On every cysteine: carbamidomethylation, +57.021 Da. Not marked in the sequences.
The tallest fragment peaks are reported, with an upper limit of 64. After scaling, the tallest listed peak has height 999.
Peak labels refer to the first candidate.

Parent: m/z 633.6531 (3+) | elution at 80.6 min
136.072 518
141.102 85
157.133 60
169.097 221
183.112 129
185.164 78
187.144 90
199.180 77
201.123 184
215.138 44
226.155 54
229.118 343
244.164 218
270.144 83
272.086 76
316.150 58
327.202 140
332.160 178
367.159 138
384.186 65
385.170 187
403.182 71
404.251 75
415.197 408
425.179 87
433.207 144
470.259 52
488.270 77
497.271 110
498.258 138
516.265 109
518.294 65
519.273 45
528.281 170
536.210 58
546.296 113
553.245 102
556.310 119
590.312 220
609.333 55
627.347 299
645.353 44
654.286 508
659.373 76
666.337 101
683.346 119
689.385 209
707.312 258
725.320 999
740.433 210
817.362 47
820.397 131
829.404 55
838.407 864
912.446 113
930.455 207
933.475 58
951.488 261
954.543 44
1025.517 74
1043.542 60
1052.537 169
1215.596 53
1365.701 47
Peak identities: {"y2 +PK": 244.164, "y3 +T(ph)": 425.179, "y5 +TQ": 654.286, "y6 +A": 725.320, "y7 +I": 838.407, "y8 +L": 951.488, "y9 +T": 1052.537, "y10 +Y": 1215.596, "b2 +LD": 229.118, "b3 +S": 316.150, "b4 +S": 403.182, "b5 +I": 516.265, "y2-H2O": 226.155, "y3-H3PO4": 327.202, "y4-NH3": 536.210, "y5-H3PO4": 556.310, "y6-H3PO4": 627.347, "y6-H2O": 707.312, "y7-H3PO4": 740.433, "y7-H2O": 820.397, "y8-H2O": 933.475, "y12-H2O(2+)": 683.346, "b4-H2O": 385.170, "b5-H2O": 498.258, "b7-H2O": 666.337, "b8-H2O": 829.404, "b9-H2O": 930.455, "b10-H2O": 1043.542, "a2": 201.123, "a5": 488.270, "int. PA-CO": 141.102, "int. PA": 169.097, "int. TL-CO": 187.144, "int. TL": 215.138, "int. PAY": 332.160, "int. PAYT": 433.207, "int. PAYTLI": 659.373}
Peptide call: LDSSIPAYTLIATQT(ph)PK
Reliability: 98%
Mods: phosphorylation on T15 | Theoretical neutral mass: 1897.9438 Da | Share of listed intensity explained: 69% | Backbone bonds with an ion: 12 of 16 | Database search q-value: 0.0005 | Protein's organism: Sordaria macrospora | Stretches of unproven order: L1-D2, P6-A7, T13-Q14, P16-K17

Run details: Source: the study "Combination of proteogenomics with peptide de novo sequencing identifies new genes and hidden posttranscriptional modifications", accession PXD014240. This sample is of Sordaria macrospora origin. Sample conditions: strain: R19027 (wild type); genotype: wild type; genome: PRJNA391581; material: mycelium; time: 7 days; medium: BMM liquid medium; method: trypsin digestion, pH 8. Digestion enzyme: trypsin.